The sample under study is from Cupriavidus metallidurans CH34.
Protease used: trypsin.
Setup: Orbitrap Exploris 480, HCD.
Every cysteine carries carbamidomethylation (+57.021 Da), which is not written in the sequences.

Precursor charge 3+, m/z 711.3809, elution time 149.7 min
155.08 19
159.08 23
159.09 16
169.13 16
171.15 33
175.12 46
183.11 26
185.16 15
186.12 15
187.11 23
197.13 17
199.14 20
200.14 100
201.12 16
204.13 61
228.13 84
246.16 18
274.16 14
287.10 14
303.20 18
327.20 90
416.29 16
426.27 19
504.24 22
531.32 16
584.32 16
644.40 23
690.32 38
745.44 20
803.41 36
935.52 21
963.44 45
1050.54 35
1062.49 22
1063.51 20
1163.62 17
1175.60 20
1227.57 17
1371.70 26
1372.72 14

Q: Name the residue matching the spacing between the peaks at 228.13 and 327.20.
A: A difference of 99.07 is observed; it matches valine (V), residue mass 99.07.

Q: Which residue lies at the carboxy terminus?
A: That is lysine (K).

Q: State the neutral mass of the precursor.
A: It comes to 2131.121 Da, via (m/z − 1.00728) × 3.

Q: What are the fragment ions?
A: 204.13 y2; 303.20 y3; 416.29 y4; 531.32 y5; 644.40 y6; 745.44 y7; 935.52 y8; 1050.54 y9; 1163.62 y10; 228.13 b2; 327.20 b3; 426.27 b4; 186.12 y2-18; 187.11 y2-17; 200.14 a2; 159.08 internal SA; 171.15 internal VV-28; 199.14 internal VV; 287.10 internal GGGD; 159.09 W immonium

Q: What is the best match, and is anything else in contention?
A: NLVVVGGGDSALDW[+3.9949]TLDLVGK
Match confidence: 90%

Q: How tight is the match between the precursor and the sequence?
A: Calculated m/z: 711.3793; error: +2.2 ppm.

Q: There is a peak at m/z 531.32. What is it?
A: The annotation at m/z 531.32 is y5, which stands for the last 5 residues (DLVGK), charge 1+.

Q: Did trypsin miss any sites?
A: Zero.

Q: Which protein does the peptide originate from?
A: Ferredoxin--NADP reductase 2 (Rmet_2452, Q1LKJ7), residues 176 to 196.